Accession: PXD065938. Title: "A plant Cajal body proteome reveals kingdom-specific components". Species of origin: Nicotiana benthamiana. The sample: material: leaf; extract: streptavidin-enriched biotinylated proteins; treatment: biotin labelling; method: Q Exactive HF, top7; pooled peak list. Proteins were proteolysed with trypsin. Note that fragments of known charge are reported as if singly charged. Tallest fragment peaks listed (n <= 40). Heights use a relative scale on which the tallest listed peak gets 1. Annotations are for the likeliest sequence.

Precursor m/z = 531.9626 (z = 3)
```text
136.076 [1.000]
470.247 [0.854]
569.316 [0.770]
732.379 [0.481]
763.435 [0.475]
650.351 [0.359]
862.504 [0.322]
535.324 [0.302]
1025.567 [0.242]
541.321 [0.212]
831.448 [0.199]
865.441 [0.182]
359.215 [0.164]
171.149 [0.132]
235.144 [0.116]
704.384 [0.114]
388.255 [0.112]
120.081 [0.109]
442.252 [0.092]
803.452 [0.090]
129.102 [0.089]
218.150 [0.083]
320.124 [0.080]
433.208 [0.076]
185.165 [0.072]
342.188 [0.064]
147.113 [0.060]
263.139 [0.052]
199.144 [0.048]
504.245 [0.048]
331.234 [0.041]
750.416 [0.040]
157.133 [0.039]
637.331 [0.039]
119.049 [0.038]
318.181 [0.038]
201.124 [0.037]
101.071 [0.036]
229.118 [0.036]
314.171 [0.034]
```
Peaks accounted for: imm Q = 101.071, imm F = 120.081, y1-H2O = 129.102, imm Y = 136.076, y1 = 147.113, y2-NH3 = 201.124, y2 = 218.150, internal ID = 229.118, internal VY-CO = 235.144, internal VY = 263.139, internal FGL = 318.181, internal DFG = 320.124, y3 = 331.234, b3 = 342.188, y4 = 388.255, internal IDFG = 433.208, a4 = 442.252, b4 = 470.247, y5 = 535.324, a5 = 541.321, b5 = 569.316, y6 = 650.351, a6 = 704.384, b6 = 732.379, y7 = 763.435, a7 = 803.452, b7 = 831.448, y8 = 862.504, y9 = 1025.567
Best match: RANQVYVIDFGLAK [secure]
PTMs: none; Precursor mass error: -0.9 ppm; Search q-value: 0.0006; Precursor neutral mass: 1592.866 Da; Stretches of unproven order: R1-N3